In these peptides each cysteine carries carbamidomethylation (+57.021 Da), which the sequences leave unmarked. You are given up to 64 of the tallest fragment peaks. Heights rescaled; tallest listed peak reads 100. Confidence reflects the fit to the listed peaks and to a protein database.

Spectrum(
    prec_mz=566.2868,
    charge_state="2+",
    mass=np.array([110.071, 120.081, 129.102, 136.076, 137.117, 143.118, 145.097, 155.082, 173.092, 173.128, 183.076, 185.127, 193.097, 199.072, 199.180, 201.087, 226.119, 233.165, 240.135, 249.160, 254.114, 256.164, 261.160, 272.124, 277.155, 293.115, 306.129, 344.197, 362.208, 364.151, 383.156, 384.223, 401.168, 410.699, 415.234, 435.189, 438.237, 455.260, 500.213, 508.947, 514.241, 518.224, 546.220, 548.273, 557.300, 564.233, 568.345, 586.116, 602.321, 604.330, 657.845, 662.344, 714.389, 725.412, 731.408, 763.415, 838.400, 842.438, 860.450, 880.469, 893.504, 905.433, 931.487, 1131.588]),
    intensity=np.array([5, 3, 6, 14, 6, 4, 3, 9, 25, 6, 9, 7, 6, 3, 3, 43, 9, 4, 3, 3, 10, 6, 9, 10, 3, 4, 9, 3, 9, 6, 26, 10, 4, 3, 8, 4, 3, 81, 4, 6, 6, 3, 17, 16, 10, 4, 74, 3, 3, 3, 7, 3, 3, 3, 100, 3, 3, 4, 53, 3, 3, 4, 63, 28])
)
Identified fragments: 136.076 (Y immonium), 173.092 (a2+), 183.076 (b2-H2O+), 185.127 (y1+), 201.087 (b2+), 249.160 (int YI-CO), 254.114 (b3-H2O+), 256.164 (y2+), 272.124 (b3+), 277.155 (int YI), 293.115 (int EY), 364.151 (int AEY), 383.156 (b4-H2O+), 384.223 (y3+), 401.168 (b4+), 435.189 (int AAEY), 438.237 (y4-NH3+), 455.260 (y4+), 546.220 (b5-H2O+), 564.233 (b5+), 568.345 (y5+), 731.408 (y6+), 842.438 (y7-H2O+), 860.450 (y7+), 931.487 (y8+)
Peptide call: EAAEYIAQAR(+10.01)
Reliability: confident
Competing matches: none close
Molecular formula: C42[13C]6H76N10[15N]4O17 | Monoisotopic mass: 1130.5596 Da | Error: -0.4 ppm | Cleavages seen: 8 of 9 | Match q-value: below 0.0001 | Protein's organism: Homo sapiens | Precursor neutral mass: 1130.559 Da | Order taken from the database: E1-A2

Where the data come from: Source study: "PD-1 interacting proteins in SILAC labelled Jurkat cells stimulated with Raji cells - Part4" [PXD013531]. The sample was taken from Homo sapiens. Sample conditions: strain: Jurkat T cells with heavy-labelled Raji B cells; material: PD-1-OST affinity-purified complexes from cell lysate; extract: Strep-Tactin affinity purification. Peptides were generated by digestion with trypsin. Mass spectrometer: Orbitrap Fusion Lumos. Fragment m/z values are singly charged equivalents where a charge could be assigned, and as recorded otherwise.